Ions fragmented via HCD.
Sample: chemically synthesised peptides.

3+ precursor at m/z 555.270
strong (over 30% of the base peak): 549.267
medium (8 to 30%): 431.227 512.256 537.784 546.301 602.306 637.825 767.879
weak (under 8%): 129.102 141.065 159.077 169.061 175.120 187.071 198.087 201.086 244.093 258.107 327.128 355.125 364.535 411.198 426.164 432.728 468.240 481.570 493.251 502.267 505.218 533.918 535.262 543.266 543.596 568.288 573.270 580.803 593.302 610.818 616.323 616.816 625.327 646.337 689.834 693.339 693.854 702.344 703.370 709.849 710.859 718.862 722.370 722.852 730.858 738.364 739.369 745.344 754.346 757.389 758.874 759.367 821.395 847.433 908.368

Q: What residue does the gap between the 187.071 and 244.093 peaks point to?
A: The gap is 57.022, which matches glycine (G), residue mass 57.021.

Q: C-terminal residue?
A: It is arginine (R).

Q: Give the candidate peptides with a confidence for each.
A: EGGEAEARPYRC(+57.02)LR (0.99)

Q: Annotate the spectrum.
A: 175.12: y1; 432.73: y6++; 546.30: y8++; 610.82: y9++; 646.34: y10++; 710.86: y11++; 739.37: y12++; 493.25: y12+++; 767.88: y13++; 512.26: y13+++; 187.07: b2; 244.09: b3; 745.34: b13++; 502.27: y7-NH3++; 537.78: y8-NH3++; 602.31: y9-NH3++; 637.83: y10-NH3++; 702.34: y11-NH3++; 730.86: y12-NH3++; 758.87: y13-H2O++; 759.37: y13-NH3++; 169.06: b2-H2O; 355.13: b4-H2O; 426.16: b5-H2O; 159.08: a2; 549.27: parent-H2O+++; 201.09: internal-EA; 258.11: internal-GEA